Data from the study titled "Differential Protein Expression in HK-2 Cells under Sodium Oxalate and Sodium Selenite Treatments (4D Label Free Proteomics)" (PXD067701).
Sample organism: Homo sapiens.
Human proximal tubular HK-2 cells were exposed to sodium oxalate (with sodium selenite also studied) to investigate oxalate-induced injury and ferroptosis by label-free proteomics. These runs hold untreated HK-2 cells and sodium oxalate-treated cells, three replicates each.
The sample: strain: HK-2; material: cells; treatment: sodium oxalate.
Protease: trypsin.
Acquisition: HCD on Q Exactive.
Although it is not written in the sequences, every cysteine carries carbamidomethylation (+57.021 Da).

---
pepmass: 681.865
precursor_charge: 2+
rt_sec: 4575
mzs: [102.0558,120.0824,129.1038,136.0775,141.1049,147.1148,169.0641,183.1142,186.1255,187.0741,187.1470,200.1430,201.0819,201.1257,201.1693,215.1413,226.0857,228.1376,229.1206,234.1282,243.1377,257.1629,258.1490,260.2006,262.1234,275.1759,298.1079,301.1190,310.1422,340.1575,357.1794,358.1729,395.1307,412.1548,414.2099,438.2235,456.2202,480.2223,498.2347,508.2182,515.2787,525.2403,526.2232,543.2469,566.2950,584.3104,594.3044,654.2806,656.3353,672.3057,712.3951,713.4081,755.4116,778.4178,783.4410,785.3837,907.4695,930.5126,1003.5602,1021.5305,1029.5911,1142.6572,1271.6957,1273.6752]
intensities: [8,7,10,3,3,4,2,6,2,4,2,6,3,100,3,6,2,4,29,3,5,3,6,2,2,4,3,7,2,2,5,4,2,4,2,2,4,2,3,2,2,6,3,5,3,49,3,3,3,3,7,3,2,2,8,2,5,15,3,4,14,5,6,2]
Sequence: DIINEAIFSANR
Probability: 0.50
Precursor neutral mass: 1361.715 Da
Fragment ions:
102.06 imm E
120.08 imm F
201.13 a2+
229.12 b2+
357.18 int. INE
594.30 y5+
656.34 b6+
907.47 y8+